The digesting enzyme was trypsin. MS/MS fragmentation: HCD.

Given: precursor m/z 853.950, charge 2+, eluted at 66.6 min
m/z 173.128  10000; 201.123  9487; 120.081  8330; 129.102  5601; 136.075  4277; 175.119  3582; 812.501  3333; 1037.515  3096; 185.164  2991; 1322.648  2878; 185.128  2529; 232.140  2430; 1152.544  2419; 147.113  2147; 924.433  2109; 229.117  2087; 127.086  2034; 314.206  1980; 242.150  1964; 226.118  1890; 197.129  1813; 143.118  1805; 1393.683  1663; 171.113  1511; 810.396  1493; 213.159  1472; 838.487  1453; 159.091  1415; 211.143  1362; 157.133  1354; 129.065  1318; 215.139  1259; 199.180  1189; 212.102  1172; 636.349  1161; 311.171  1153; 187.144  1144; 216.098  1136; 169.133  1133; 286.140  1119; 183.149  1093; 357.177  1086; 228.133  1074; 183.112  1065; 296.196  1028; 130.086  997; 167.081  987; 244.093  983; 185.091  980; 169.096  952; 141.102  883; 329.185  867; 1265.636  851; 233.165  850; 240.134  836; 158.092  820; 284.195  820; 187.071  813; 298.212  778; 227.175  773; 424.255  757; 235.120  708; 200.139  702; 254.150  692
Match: SILAGLDLNC(pam)GSFLGR, good
Matched intensity: 60% | Bond coverage: 11 of 15 | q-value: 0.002 | Neutral mass: 1705.885 Da | Stretches of unproven order: S1-I2, G11-L14
Marked peaks:
  173.128 a2
  201.123 b2
  120.081 F immonium
  175.119 y1
  1037.515 y9
  1322.648 y12
  185.128 internal LA
  232.140 y2
  1152.544 y10
  924.433 y8
  229.117 internal LD
  314.206 b3
  242.150 internal LAG
  143.118 internal GL-CO
  1393.683 y13
  171.113 internal GL
  810.396 y7
  157.133 internal LA-CO
  129.065 internal AG
  199.180 internal IL-CO
  636.349 y6
  286.140 internal GLD
  357.177 internal AGLD
  228.133 internal LN
  183.112 b2-H2O
  296.196 b3-H2O
  1265.636 y11
  158.092 y1-NH3
  298.212 internal ILA
  227.175 internal IL
  424.255 b5-H2O
  200.139 internal LN-CO